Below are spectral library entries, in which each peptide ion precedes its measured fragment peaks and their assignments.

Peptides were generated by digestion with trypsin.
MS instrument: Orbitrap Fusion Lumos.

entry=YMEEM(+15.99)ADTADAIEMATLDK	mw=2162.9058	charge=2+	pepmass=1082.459
m/z (Th)	I(rel)	Annotation
104.05	9	immonium M
110.07	11
129.10	12	y1-H2O
130.09	10	y1-NH3
136.08	19	immonium Y
147.11	17	y1
191.08	10
219.11	75
231.10	11
233.09	9
261.09	19	int(ME)
262.14	43	y2
267.12	100	a2
277.08	15	int(EM(+15.99))
295.11	43	b2
304.13	9	int(MAT)
325.37	11
330.11	16
342.12	9
375.22	26	y3
388.12	47	int(EEM(+15.99)-H2O)
390.13	15	int(MEE)
406.13	22	int(EEM(+15.99))
424.15	25	b3
425.29	10
476.27	41	y4
547.31	46	y5
553.19	16	b4
573.21	9
678.35	36	y6
807.39	30	y7
920.47	14	y8
992.51	14
1106.53	49	y10
1177.58	13	y11
1278.64	15	y12
1279.62	17
1310.55	12
1394.66	22
1464.70	19	y14
How sure: very high

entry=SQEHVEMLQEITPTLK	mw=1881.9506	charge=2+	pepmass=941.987
m/z (Th)	I(rel)	Annotation
110.07	34	immonium H
129.10	26	y1-H2O
130.09	12	y1-NH3
147.11	34	y1
181.10	18	int(TP-H2O)
199.11	16	int(TP)
215.14	21	int(IT)
216.10	17	b2
243.13	56	int(EI)
244.17	14
260.20	25	y2
267.11	26	int(EH)
282.14	14
293.11	16
294.18	48
338.21	21
356.22	30
406.20	16
440.29	18	y4-H2O
454.20	31	a4
457.25	27
458.30	100
467.25	16
482.20	75	b4
485.26	45
553.27	32	a5
559.34	39	y5
581.27	46	b5
586.29	16
587.29	30
649.33	13
700.37	15
710.31	49	b6
841.35	40	b7
924.49	28
954.43	40	b8
1082.49	23	b9
1211.54	45	b10
1302.69	36	y11
1401.76	16	y12
How sure: high

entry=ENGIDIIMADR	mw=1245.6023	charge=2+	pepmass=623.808
m/z (Th)	I(rel)	Annotation
104.05	10	immonium M
120.08	22
129.10	20
175.12	19	y1
183.15	13
211.14	12
226.08	11	b2-H2O
230.15	6
283.10	11	b3-H2O
301.11	8	b3
310.21	9
313.15	7
338.18	85
350.18	9
351.16	16
361.18	6	y3
368.19	6
369.18	6
453.21	7
460.22	6
492.22	17	y4
497.23	7
511.21	6	b5-H2O
552.28	15
605.31	32	y5
645.30	7
651.34	10
652.35	25
718.39	19	y6
727.38	13
765.43	15
833.42	59	y7
861.48	23
862.48	100
874.45	6
875.45	9
946.50	6	y8
993.52	6
1003.52	17	y9
1006.49	7
How sure: very high

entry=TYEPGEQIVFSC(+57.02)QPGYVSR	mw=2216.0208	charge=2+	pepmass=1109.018
m/z (Th)	I(rel)	Annotation
155.08	9	int(PG)
175.12	8	y1
187.07	9	int(GE)
237.12	35	a2
256.13	5
262.15	10	y2
265.12	14	b2
284.12	27	int(EPG)
301.15	9
315.13	10	int(GEQ)
361.22	9	y3
367.16	4
384.19	7
394.17	6
395.16	9
412.18	56	int(PGEQ)
497.27	15
508.24	4
523.21	9
525.27	29	int(PGEQI)
581.30	4	y5
596.34	6
624.34	12	int(PGEQIV)
636.30	6
661.33	11	y6-NH3
678.36	56	y6
789.39	4	y7-NH3
806.42	10
966.44	20	y8
1035.47	5	y9-H2O
1053.48	59	y9
1183.53	5	y10-NH3
1200.54	100	y10
1299.61	88	y11
1412.70	34	y12
1540.76	16	y13
1726.83	5	y15
1823.87	6	y16
1823.90	4
1824.88	8	y16 iso1
How sure: very high